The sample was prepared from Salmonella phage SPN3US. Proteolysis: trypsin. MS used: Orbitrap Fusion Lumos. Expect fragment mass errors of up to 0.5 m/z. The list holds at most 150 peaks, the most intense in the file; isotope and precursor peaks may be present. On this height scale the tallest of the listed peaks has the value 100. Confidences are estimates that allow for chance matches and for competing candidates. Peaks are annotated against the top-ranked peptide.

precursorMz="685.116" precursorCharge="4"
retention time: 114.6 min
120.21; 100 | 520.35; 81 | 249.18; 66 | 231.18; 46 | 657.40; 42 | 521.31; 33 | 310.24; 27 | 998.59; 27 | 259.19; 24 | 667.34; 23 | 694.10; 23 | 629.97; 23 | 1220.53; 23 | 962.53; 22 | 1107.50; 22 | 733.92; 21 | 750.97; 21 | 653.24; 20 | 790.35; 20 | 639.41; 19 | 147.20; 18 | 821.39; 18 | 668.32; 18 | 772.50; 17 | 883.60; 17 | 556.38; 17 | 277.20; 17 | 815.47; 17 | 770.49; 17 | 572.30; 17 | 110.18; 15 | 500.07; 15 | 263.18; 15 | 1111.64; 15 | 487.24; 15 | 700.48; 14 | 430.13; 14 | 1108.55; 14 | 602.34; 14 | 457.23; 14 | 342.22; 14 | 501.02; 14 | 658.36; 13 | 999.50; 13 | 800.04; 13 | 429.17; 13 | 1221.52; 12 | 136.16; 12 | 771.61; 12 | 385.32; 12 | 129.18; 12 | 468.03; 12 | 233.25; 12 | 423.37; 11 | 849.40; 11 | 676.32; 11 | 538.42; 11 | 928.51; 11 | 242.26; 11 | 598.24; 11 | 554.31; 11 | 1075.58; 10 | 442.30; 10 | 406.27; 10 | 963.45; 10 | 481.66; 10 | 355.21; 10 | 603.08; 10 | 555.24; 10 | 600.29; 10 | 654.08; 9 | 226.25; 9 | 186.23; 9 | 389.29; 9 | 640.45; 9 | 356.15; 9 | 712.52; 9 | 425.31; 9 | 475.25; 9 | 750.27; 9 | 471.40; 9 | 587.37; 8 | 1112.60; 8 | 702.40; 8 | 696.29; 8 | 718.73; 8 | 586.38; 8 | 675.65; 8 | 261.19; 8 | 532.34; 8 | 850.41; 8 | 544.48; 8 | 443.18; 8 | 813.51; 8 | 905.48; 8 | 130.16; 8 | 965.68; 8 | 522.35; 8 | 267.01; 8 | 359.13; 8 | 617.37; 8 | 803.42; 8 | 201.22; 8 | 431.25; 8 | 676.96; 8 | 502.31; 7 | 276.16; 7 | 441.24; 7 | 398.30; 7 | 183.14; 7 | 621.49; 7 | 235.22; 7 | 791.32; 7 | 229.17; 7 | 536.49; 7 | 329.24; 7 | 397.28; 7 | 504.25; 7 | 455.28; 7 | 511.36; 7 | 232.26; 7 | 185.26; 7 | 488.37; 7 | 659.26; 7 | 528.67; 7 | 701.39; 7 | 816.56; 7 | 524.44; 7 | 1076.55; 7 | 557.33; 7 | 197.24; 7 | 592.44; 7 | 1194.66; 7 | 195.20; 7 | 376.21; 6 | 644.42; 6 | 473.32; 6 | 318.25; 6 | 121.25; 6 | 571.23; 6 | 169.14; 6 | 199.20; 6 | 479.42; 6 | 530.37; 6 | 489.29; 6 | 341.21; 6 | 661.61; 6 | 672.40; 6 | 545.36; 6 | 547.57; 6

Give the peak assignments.
y1: 147.20
y2: 310.24
y3: 423.37
y4: 520.35
y5: 657.40
y5++: 329.24
y6: 770.49
y7: 883.60
y8: 998.59
y9: 1111.64
y11++: 694.10
y16++: 965.68
b2: 277.20
b7: 905.48
b11++: 676.32
y1-H2O: 129.18
y4-H2O: 502.31
y5-H2O: 639.41
b2-H2O: 259.19
a2: 249.18
b3-H2O or y3-NH3: 406.27
imm(H): 110.18
imm(F): 120.21
imm(Y): 136.16
y4 iso1: 521.31
y5-H2O iso1: 640.45
y5 iso1: 658.36
y8 iso1: 999.50
y9 iso1: 1112.60

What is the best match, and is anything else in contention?
EFFDLRPYGLIQM[Oxidation]LDLLHPIYK
Conf.: 0.99

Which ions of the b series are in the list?
b2, b7 and b11.

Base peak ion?
m/z 120.21: imm(F), the immonium ion of phenylalanine.

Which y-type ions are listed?
y1, y2, y3, y4, y5, y6, y7, y8, y9, y11 and y16.

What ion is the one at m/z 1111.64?
The peak at m/z 1111.64 is assigned to y9, which represents the last 9 residues (LDLLHPIYK), charge 1+.